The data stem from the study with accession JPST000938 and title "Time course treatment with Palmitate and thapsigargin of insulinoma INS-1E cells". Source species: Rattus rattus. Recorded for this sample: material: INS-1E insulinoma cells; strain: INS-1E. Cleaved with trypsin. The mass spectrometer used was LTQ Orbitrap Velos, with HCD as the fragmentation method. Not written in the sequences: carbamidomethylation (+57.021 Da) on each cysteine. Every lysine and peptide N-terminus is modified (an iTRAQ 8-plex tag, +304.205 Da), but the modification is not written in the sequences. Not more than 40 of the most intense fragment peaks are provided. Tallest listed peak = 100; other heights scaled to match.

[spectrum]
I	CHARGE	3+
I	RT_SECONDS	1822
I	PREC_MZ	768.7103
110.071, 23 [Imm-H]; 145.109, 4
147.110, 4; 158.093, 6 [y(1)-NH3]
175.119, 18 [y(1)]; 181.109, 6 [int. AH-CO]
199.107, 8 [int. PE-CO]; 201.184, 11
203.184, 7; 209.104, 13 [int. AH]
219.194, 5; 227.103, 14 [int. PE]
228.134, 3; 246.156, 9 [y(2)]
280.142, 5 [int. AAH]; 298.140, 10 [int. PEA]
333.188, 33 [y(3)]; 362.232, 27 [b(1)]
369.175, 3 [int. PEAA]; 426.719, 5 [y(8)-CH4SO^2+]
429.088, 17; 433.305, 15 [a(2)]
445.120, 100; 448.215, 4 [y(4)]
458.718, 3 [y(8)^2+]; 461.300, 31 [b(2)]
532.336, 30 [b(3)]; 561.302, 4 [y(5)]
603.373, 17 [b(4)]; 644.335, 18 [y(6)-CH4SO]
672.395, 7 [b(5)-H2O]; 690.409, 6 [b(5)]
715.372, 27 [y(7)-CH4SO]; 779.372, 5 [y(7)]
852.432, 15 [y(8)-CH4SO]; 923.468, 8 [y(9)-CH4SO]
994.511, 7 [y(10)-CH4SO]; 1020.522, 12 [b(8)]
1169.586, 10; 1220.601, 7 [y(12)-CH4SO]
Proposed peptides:
1. GVAASTNDPEAAHAM[Oxidation]LDSAR	almost certain
Mods: oxidation on M15; Error: -1.2 ppm; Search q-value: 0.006; Neutral mass: 2303.109 Da; Residues the ladder does not order: T6-D8, P9-A12, A14-M15